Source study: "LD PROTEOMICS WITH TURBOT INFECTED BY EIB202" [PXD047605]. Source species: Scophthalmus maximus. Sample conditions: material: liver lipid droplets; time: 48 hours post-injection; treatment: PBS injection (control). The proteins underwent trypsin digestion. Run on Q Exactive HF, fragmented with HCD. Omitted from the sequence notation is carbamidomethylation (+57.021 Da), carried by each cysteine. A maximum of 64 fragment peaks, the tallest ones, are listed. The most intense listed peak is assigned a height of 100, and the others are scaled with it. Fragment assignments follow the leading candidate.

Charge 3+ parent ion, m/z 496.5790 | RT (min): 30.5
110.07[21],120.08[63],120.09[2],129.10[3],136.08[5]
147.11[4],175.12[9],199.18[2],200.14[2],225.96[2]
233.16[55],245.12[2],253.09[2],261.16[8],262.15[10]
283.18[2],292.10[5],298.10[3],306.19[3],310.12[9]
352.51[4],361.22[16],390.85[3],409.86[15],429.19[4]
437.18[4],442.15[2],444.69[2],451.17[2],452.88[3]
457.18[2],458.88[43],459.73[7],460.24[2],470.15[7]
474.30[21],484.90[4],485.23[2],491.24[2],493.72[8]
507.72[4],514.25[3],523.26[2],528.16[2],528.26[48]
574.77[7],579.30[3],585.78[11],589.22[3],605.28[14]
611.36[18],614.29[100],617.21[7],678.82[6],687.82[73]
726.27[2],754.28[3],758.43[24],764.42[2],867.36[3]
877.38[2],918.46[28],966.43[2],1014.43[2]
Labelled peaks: y_1 at 175.12; y_2 at 262.15; y_3 at 361.22; y_4 at 474.30; y_5 at 611.36; y_5++ at 306.19; y_6 at 758.43; y_7 at 918.46; y_7++ at 459.73; y_8++ at 528.26; y_9++ at 585.78; y_9+++ at 390.85; y_10++ at 614.29; y_10+++ at 409.86; y_11++ at 687.82; y_11+++ at 458.88; b_2 at 261.16; b_8++ at 507.72; y_2-NH3 at 245.12; y_10-H2O++ at 605.28; y_11-H2O++ at 678.82; a_2 at 233.16; int DH at 253.09; int HC at 298.10; int GDH at 310.12; int FGDH at 457.18; int GDHC at 470.15; imm. H at 110.07; imm. F at 120.08
Possible peptides:
- LFGDHCFHLVSR [0.99]
Mods: only the fixed ones | Molecular formula: C67H98N20O17S | Monoisotopic mass: 1486.7140 Da | Error: +0.8 ppm | Cleavages seen: 11 of 11 | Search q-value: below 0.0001 | Stretches of unproven order: none